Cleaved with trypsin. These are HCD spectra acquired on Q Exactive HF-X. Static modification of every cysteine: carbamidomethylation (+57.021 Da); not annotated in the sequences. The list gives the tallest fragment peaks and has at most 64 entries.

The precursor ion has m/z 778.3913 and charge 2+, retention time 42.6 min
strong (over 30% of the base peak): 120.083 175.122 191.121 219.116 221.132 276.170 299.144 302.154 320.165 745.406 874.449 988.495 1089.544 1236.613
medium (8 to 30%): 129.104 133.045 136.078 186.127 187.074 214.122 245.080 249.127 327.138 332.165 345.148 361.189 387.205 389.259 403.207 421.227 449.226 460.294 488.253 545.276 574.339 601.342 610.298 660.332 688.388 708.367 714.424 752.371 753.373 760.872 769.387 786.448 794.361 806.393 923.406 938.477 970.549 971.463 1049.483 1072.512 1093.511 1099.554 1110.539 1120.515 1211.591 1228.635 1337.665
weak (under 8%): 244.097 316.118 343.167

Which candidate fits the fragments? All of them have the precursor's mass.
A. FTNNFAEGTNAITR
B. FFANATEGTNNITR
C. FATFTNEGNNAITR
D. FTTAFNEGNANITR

The peptide is FATFTNEGNNAITR (C). A count of matched b and y ions gives 5 for A, 2 for B, 13 for C and 7 for D.

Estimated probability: 0.99
Fragment assignments:
120.083  immonium F
175.122  y(1)
187.074  int EG
191.121  a(2)
219.116  b(2)
221.132  int TF-CO
244.097  int NE
249.127  int TF
276.170  y(2)
302.154  b(3)-H2O
320.165  b(3)
345.148  int TNE
389.259  y(3)
449.226  b(4)-H2O
460.294  y(4)
545.276  y(10)(2+)
574.339  y(5)
610.298  y(11)-NH3(2+)
660.332  y(12)-H2O(2+)
688.388  y(6)
745.406  y(7)
769.387  parent-H2O(2+)
874.449  y(8)
971.463  y(9)-NH3
988.495  y(9)
1072.512  y(10)-NH3
1089.544  y(10)
1236.613  y(11)
1337.665  y(12)
Likely interfering peptide: YYEEQQLITPDR/2 at m/z 777.89, with b(2) 327.138, y(3) 387.205, y(4) 488.253, y(5) 601.342, y(6) 714.424, y(8) 970.549, y(10) 1228.635